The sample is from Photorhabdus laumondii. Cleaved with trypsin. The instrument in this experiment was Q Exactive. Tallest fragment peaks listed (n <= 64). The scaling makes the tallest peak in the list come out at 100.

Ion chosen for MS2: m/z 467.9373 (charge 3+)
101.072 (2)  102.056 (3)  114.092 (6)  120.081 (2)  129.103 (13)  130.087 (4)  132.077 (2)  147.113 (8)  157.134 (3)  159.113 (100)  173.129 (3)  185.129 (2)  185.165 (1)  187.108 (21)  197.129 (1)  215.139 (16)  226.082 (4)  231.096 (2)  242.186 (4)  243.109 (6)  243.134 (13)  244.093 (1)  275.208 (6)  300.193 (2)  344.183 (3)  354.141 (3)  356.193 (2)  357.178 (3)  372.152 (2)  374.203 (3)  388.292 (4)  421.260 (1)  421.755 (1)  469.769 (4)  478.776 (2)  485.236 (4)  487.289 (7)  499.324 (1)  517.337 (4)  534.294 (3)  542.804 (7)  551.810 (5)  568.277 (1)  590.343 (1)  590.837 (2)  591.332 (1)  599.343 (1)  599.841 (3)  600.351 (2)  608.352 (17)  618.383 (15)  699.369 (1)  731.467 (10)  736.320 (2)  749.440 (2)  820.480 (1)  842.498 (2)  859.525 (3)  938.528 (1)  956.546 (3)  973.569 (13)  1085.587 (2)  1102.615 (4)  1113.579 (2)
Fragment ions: {"imm. Q": 101.072, "imm. E": 102.056, "y1-H2O": 129.103, "y1-NH3": 130.087, "y1": 147.113, "a2": 159.113, "b2": 187.108, "internal LT-H2O": 197.129, "internal LT": 215.139, "internal EN-H2O": 226.082, "internal TE": 231.096, "internal LK": 242.186, "internal NQ": 243.109, "internal LE": 243.134, "internal EN": 244.093, "y2": 275.208, "b3": 300.193, "internal LTE": 344.183, "internal ENQ-H2O": 354.141, "internal NQL": 356.193, "internal LEN": 357.178, "internal ENQ": 372.152, "y3": 388.292, "y7-H2O 2+": 421.260, "y7-NH3 2+": 421.755, "y8-NH3 2+": 478.776, "internal LENQ": 485.236, "y8 2+": 487.289, "y4-H2O": 499.324, "y4": 517.337, "y9-H2O 2+": 542.804, "y9 2+": 551.810, "y10-H2O 2+": 599.343, "y10-NH3 2+": 599.841, "y10-NH3 2+ 13C": 600.351, "y10 2+": 608.352, "y5": 618.383, "y6": 731.467, "y7-NH3": 842.498, "y7": 859.525, "y8-NH3": 956.546, "y8": 973.569, "y9-NH3": 1085.587, "y9": 1102.615}
Proposed sequence: SVLENQLTELKK
Est. probability: 0.99
Could also be: n/a
Mods: none; Formula: C61H108N16O21; Bonds covered: 10 of 11; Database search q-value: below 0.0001; From protein: tRNA-modifying protein YgfZ (plu3556, Q7N1C0); Observed mass: 1400.790 Da; Residues whose order the peaks leave open: S1-V2